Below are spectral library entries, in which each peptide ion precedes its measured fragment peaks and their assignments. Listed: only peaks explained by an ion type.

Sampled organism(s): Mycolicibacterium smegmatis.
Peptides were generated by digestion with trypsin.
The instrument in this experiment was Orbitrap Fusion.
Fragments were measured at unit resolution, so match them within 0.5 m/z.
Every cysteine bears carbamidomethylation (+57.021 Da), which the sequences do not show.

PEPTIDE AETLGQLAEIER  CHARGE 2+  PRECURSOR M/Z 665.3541
  157.08 10 <y1-H2O+>
  173.06 37 <a2+>
  175.15 20 <y1+>
  183.10 6 <b2-H2O+>
  201.11 58 <b2+>
  284.14 34 <b3-H2O+>
  302.20 63 <b3+>
  397.21 7 <b4-H2O+>
  417.21 12 <y3+>
  454.22 4 <b5-H2O+>
  546.28 15 <y4+>
  547.15 4 <y4+ 13C>
  582.31 4 <b6-H2O+>
  617.36 35 <y5+>
  618.34 6 <y5+ 13C>
  730.41 32 <y6+>
  731.40 7 <y6+ 13C>
  840.42 5 <y7-H2O+>
  858.47 21 <y7+>
  859.43 5 <y7+ 13C>
  898.42 10 <y8-NH3+>
  915.51 100 <y8+>
  916.48 30 <y8+ 13C>
  1028.58 24 <y9+>
  1029.57 9 <y9+ 13C>
  1112.57 3 <y10-NH3+>
  1129.71 21 <y10+>
  1130.59 6 <y10+ 13C>
ID confidence: 0.99